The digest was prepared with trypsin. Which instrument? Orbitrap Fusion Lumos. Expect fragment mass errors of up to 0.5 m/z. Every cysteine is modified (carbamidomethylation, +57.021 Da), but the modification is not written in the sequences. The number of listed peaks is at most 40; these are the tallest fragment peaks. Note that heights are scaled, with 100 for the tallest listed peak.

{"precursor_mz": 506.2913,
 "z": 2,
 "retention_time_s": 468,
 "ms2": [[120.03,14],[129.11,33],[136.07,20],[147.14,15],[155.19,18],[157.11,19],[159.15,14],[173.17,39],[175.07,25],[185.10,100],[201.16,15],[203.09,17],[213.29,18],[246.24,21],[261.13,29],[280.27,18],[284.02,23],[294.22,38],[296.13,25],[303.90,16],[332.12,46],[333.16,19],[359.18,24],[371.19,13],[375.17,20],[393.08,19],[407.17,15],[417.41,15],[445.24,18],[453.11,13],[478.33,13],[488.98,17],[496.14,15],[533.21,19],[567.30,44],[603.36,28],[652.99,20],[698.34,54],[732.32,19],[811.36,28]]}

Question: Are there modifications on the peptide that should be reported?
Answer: No, nothing to report.

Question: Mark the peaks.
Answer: 175.07 [y1+], 246.24 [y2+], 359.18 [y3+], 496.14 [y4+], 567.30 [y5+], 698.34 [y6+], 811.36 [y7+], 201.16 [b2+], 445.24 [b4+], 157.11 [y1-H2O+], 296.13 [b3-H2O+], 173.17 [a2+]

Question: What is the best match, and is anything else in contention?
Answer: LSIMAHLAR 99%